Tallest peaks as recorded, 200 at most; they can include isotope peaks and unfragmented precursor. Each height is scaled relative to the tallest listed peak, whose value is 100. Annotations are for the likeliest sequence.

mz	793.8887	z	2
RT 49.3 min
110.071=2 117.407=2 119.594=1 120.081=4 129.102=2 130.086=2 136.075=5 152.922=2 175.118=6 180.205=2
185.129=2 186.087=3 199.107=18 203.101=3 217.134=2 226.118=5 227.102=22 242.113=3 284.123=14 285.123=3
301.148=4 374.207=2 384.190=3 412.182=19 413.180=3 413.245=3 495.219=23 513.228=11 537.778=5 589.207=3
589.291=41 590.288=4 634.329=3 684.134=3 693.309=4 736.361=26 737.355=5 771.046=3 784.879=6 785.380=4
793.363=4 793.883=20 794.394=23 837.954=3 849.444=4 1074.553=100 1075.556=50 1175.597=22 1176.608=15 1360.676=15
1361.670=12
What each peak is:
imm. F	120.081
y1	175.118
int. GQ	186.087
a2	199.107
int. PQ	226.118
b2	227.102
b3	284.123
b3 M+1	285.123
b4	412.182
b5-H2O	495.219
b5	513.228
y8++	537.778
y4	589.291
y5	736.361
prec-H2O++	784.879
prec-H2O++ M+1	785.380
y6	849.444
y8	1074.553
y8 M+1	1075.556
y9	1175.597
y9 M+1	1176.608
y11	1360.676
y11 M+1	1361.670
Peptide: PEGQTPQIFPWMR, very strong, 99%
Elemental formula: C73H107N19O19S; Mass error: -5.2 ppm; Share of listed intensity explained: 78%; Source protein: Homeobox protein Hox-B5 (HOXB5, P09067); Taxon: Homo sapiens; Measured neutral mass: 1585.763 Da; Order taken from the database: P1-E2, P6-Q7, P10-M12

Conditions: The sample comes from Homo sapiens. Precursor fragmentation: HCD.